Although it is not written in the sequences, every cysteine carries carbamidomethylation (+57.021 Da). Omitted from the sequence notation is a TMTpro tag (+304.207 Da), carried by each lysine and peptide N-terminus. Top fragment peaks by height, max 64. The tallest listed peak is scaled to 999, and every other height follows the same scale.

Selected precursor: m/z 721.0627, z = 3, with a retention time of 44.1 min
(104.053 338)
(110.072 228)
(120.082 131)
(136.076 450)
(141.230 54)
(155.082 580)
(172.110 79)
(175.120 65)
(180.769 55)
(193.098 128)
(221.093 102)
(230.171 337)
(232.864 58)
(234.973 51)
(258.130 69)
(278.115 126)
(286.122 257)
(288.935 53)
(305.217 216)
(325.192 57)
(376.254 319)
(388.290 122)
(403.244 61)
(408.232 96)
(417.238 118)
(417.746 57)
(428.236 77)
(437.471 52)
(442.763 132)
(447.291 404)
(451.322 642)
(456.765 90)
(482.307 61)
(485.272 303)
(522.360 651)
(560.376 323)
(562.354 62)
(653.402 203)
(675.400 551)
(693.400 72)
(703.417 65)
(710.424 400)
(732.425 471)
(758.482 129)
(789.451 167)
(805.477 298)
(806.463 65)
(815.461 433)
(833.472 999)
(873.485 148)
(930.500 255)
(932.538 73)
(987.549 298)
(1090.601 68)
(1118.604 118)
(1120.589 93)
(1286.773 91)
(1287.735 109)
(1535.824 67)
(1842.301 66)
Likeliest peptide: AALDGTPGMIGYGMAK
Confidence: very high, 99%
Modified residues: only the fixed ones; Formula: C83[13C]14H159N19[15N]4O27S2; Calculated monoisotopic mass: 2160.1568 Da; Precursor error: +4.4 ppm; Backbone bonds with an ion: 13 of 15; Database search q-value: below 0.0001; Source protein: Dihydropteridine reductase (Qdpr, Q8BVI4); Protein positions: 136-151
Matched peaks: {"833.472": "b6", "522.360": "y2", "451.322": "y1", "155.082": "PG internal", "675.400": "b4", "732.425": "b5", "136.076": "imm. Y", "815.461": "b6-18", "447.291": "b2", "710.424": "y4", "104.053": "imm. M", "560.376": "b3", "376.254": "b1", "805.477": "a6", "987.549": "b8", "286.122": "PGM internal", "930.500": "y6", "305.217": "intact tag", "653.402": "y3", "873.485": "y5", "193.098": "GY-28 internal", "278.115": "GYG internal", "221.093": "GY internal", "693.400": "y4-17"}

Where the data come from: The sample analysed here came from Mus musculus. Conditions of this sample: material: medial prefrontal cortex. Protein cleavage by trypsin. The spectra were recorded on Orbitrap Fusion Lumos.